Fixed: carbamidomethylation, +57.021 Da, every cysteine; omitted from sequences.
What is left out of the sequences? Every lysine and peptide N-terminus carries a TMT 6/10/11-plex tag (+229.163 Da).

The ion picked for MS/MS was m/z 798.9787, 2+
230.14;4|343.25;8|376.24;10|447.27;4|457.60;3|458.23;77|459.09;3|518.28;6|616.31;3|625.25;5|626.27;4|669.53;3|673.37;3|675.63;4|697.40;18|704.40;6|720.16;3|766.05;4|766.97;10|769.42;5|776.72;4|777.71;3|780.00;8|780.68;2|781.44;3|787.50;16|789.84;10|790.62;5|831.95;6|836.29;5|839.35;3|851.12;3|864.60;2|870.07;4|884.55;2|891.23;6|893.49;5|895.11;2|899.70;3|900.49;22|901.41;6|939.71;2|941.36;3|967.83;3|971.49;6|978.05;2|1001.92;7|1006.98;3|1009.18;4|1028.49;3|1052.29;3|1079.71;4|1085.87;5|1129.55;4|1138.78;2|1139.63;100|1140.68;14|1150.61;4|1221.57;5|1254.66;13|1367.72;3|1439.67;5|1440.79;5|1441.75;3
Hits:
* LDPAAPVWAAK [99%]
Modifications: only the fixed ones
Molecular formula: C70[13C]8H123N15[15N]2O18
Matched intensity: 63%
Bonds covered: 8 of 10
Observed mass: 1595.943 Da
Fragment assignments: {"y1": 376.24, "y2": 447.27, "y3": 518.28, "y4": 704.40, "y6": 900.49, "y7": 971.49, "y9": 1139.63, "y10": 1254.66, "b1": 343.25, "b2": 458.23, "b5": 697.40, "b7": 893.49, "b8": 1079.71, "b9": 1150.61, "b10": 1221.57, "precursor-H2O++": 789.84, "b2 M+1": 459.09, "y6 M+1": 901.41, "y9 M+1": 1140.68}

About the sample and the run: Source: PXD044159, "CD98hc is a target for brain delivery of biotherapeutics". The analysed material came from Homo sapiens. The protease used was trypsin. Fragment spectra were generated by CID and measured on Orbitrap Fusion. Fragment m/z values are accurate only to about 0.5.